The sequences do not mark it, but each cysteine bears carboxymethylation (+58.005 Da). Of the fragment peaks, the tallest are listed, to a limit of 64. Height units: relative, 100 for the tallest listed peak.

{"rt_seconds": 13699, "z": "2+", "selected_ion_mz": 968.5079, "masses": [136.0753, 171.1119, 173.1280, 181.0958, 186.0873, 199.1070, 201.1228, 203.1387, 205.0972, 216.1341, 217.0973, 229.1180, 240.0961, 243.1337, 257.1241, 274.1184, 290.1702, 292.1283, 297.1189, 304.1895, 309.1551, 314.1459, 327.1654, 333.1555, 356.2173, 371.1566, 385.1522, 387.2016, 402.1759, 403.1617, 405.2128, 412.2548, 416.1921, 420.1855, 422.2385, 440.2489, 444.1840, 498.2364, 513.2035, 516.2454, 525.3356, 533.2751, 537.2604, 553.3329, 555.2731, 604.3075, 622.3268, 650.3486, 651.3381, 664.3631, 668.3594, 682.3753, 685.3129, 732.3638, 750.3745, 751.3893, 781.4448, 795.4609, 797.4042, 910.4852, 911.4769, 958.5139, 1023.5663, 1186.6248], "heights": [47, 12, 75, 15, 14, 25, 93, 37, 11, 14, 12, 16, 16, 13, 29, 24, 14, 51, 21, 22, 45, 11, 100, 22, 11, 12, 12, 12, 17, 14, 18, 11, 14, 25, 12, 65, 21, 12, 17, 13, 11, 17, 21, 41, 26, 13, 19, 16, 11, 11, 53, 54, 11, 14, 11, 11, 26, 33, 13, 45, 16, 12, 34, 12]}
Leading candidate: DLPTQLLELYQQGFSLA
P(correct): 99%
Modifications: none
Molecular formula: C89H138N20O28
Calculated mass: 1934.9989 Da
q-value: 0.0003
Cleavage: one end was not made by the enzyme
Order not shown by the fragments: D1-L2, P3-Q5, Q11-F14, L16-A17
What each peak is:
ion	m/z
Y immonium	136.0753
a(2)	201.1228
y(2)	203.1387
b(2)	229.1180
int. GFS-H2O	274.1184
y(3)	290.1702
int. GFS	292.1283
int. PTQ-H2O	309.1551
int. QQG	314.1459
int. PTQ	327.1654
int. QGF	333.1555
int. LLE	356.2173
int. LYQ	405.2128
int. YQQ	420.1855
int. LPTQ	440.2489
b(5)-H2O	537.2604
int. PTQLL	553.3329
b(5)	555.2731
y(6)-H2O	604.3075
b(6)-H2O	650.3486
b(6)-NH3	651.3381
b(6)	668.3594
int. PTQLLE	682.3753
y(7)-H2O	732.3638
y(7)	750.3745
b(7)	781.4448
b(8)	910.4852
b(9)	1023.5663
b(10)	1186.6248

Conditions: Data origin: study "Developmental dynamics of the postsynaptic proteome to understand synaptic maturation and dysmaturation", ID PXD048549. The study covers Callithrix jacchus and Mus musculus. Experimental condition: health: normal; time: adult; extract: postsynaptic density fraction. Enzyme used for proteolysis: trypsin. Instrument: Q Exactive HF-X, HCD.